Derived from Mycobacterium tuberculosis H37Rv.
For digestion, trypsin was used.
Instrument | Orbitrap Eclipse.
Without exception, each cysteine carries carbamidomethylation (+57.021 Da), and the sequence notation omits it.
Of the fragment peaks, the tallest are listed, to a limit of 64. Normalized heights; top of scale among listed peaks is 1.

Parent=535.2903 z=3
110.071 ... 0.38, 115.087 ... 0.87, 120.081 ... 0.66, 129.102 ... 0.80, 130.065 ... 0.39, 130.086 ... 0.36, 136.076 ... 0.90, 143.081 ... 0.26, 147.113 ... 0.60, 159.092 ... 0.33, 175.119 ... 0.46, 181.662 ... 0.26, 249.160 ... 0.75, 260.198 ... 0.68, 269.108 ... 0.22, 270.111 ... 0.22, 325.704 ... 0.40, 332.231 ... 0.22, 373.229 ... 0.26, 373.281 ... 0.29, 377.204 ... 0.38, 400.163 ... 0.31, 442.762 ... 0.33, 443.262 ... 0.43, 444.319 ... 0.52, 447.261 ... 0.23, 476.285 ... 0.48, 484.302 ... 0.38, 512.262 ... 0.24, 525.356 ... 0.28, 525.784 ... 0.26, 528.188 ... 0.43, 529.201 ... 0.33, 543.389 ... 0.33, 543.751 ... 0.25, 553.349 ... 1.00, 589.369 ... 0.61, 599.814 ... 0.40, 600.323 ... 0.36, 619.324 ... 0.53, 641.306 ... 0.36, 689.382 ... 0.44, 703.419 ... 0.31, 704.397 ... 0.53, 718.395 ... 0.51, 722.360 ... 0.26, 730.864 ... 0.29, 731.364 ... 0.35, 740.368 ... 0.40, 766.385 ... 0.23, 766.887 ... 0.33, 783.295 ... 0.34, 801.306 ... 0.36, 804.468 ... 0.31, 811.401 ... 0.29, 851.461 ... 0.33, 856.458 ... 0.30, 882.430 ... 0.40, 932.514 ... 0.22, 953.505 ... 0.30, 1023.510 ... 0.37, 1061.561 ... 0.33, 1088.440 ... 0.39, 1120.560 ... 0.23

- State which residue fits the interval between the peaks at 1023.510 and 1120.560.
  Peak-to-peak difference 97.050; matches proline (P), residue mass 97.053.

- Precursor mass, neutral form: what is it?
  A neutral mass of 1602.849 Da follows from (m/z − 1.00728) × 3.

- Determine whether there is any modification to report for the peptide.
  No modification to report.

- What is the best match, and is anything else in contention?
  * RQAKPGDFDLSTLR	firm, 99%

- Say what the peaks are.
  - Imm-F, 120.081
- y5, 589.369
- y6, 704.397
- y4, 476.285
- y1, 175.119
- b7++, 377.204
- b4, 484.302
- y9, 1023.510
- y7, 851.461
- y9++, 512.262
- y10, 1120.560
Looks chimeric with: AAFDHEQTCVAIIK (3+), giving b2 143.081, y1 147.113, y2 260.198, y3 373.281, y4 444.319, y5 543.389, y6 703.419, y7 804.468